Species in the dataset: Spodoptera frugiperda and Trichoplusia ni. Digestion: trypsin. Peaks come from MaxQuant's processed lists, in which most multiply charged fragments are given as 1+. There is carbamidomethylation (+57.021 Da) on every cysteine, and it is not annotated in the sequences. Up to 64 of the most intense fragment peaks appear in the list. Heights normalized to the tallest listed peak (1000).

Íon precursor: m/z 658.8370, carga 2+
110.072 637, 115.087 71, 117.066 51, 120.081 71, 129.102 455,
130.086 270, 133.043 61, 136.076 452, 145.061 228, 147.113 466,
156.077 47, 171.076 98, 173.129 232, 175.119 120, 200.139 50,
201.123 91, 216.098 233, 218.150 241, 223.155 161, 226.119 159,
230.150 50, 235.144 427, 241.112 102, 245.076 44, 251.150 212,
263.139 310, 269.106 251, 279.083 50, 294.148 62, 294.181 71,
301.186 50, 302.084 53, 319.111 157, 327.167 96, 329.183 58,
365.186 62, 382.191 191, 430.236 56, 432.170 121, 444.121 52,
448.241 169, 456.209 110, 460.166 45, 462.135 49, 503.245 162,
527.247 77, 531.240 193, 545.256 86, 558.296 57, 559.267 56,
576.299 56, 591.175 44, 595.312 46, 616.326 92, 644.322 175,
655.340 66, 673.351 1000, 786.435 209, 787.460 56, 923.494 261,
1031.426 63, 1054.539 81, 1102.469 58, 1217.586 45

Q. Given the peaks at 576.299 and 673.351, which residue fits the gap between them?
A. The interval measures 97.052 and matches proline (P), residue mass 97.053.

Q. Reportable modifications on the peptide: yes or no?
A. No, nothing to report.

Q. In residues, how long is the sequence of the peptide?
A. Its length is 11 residues.

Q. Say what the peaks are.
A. 147.113 -> y1 +K, 218.150 -> y2 +A, 448.241 -> y4 +TE, 576.299 -> y5 +Q, 673.351 -> y6 +P, 786.435 -> y7 +L, 923.494 -> y8 +H, 1054.539 -> y9 +M, 263.139 -> b2 +VY, 531.240 -> b4 +MH, 644.322 -> b5 +L, 129.102 -> y1-H2O, 130.086 -> y1-NH3, 200.139 -> y2-H2O, 201.123 -> y2-NH3, 329.183 -> y3-H2O, 559.267 -> y5-NH3, 655.340 -> y6-H2O, 235.144 -> a2, 503.245 -> a4, 616.326 -> a5, 223.155 -> int. HL-CO, 226.119 -> int. PQ, 241.112 -> int. MH-CO, 251.150 -> int. HL, 269.106 -> int. MH, 327.167 -> int. PQT, 382.191 -> int. MHL, 432.170 -> int. YMH, 456.209 -> int. PQTE, 527.247 -> int. PQTEA, 545.256 -> int. YMHL, 110.072 -> imm. H, 136.076 -> imm. Y

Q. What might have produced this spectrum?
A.
* VYMHLPQTEAK, probability 0.99